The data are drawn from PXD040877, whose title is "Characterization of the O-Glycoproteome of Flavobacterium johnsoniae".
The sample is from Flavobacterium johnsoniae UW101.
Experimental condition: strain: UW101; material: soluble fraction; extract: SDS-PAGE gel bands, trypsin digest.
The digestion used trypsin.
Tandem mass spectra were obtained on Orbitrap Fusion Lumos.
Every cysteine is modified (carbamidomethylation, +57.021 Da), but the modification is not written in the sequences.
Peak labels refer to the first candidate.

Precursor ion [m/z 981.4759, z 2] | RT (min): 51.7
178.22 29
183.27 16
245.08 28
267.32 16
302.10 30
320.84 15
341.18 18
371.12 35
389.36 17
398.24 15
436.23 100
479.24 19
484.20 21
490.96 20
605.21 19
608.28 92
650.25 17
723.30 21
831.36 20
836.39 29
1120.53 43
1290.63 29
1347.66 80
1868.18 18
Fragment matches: 436.23 -> y3+, 608.28 -> y5+, 723.30 -> y6+, 836.39 -> y7+, 1120.53 -> y10+, 1290.63 -> y12+, 1347.66 -> y13+, 245.08 -> b2+, 302.10 -> b3+, 371.12 -> b4-H2O+, 484.20 -> b5-H2O+, 398.24 -> LGNL internal
Possible identities: {"DEGSLLGGLGNLLDGDNRF": "99%"}
Theoretical neutral mass: 1960.9490 Da
Matched intensity: 70%
Backbone bonds with an ion: 9 of 18
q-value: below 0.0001
Measured neutral mass: 1960.937 Da
Stretches of unproven order: D1-E2, S4-L6, G8-L9, G10-L12, G15-D16, N17-F19